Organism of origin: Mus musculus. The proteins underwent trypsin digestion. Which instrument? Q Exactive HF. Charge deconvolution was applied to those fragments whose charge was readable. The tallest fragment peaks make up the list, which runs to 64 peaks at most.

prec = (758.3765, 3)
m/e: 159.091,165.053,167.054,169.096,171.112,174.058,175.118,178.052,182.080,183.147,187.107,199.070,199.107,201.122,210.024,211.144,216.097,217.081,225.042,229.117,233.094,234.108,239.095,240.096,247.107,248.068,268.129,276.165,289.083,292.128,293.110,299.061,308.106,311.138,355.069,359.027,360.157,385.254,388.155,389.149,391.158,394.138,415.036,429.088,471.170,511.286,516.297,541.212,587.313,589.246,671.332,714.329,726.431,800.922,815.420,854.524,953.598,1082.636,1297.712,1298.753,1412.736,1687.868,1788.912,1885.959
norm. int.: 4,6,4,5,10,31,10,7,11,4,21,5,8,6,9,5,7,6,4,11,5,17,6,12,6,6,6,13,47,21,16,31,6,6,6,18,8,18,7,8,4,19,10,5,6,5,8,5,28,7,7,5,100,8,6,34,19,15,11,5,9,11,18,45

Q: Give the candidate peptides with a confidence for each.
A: (+42.01)-MDVPTSSTDSQEVKPIMPIR
Certainty: high, 99%

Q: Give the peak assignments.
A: PT-CO internal at 171.112 | b1 at 174.058 | y1 at 175.118 | PI-CO internal at 183.147 | TD-H2O internal at 199.070 | PT internal at 199.107 | EV-CO internal at 201.122 | PI internal at 211.144 | SQ internal at 216.097 | TD internal at 217.081 | EV internal at 229.117 | b2 at 289.083 | a3 at 360.157 | y3 at 385.254 | b3 at 388.155 | y4 at 516.297 | PTSSTD internal at 589.246 | y6 at 726.431 | y14(2+) at 800.922 | y7 at 854.524 | y8 at 953.598 | y9 at 1082.636 | y11 at 1297.712 | y12 at 1412.736 | y15 at 1687.868 | y16 at 1788.912 | y17 at 1885.959